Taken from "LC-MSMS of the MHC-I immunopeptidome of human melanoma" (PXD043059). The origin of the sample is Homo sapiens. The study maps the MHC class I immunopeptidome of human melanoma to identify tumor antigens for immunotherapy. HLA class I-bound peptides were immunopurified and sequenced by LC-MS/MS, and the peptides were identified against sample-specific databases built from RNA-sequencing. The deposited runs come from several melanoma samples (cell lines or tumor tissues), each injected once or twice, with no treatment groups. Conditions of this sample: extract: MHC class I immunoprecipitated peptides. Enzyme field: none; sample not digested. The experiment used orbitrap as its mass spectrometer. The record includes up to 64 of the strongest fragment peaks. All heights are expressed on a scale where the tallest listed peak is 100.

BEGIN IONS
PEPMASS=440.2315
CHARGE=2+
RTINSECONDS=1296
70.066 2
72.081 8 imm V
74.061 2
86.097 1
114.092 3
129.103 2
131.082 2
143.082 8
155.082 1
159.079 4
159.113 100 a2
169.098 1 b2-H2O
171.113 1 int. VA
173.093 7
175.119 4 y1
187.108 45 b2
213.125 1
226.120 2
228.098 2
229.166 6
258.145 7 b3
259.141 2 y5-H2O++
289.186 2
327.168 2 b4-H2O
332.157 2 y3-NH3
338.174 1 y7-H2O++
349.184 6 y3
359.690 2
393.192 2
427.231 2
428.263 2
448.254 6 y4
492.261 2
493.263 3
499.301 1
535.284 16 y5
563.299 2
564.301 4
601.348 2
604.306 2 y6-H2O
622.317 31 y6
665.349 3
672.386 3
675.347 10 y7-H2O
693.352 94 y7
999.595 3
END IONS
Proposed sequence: SVASSVSSR
Posterior probability: 99%
PTMs: none
Elemental formula: C34H62N12O15
Theoretical neutral mass: 878.4458 Da
Error: +3.1 ppm
Share of listed intensity explained: 82%
Backbone bonds with an ion: 6 of 8
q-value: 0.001
Source protein: CAP-Gly domain-containing linker protein 1 (CLIP1, P30622)
Protein positions: 321-329
Protein's organism: Homo sapiens
Measured neutral mass: 878.448 Da
Order not fixed by the main ion series: S1-V2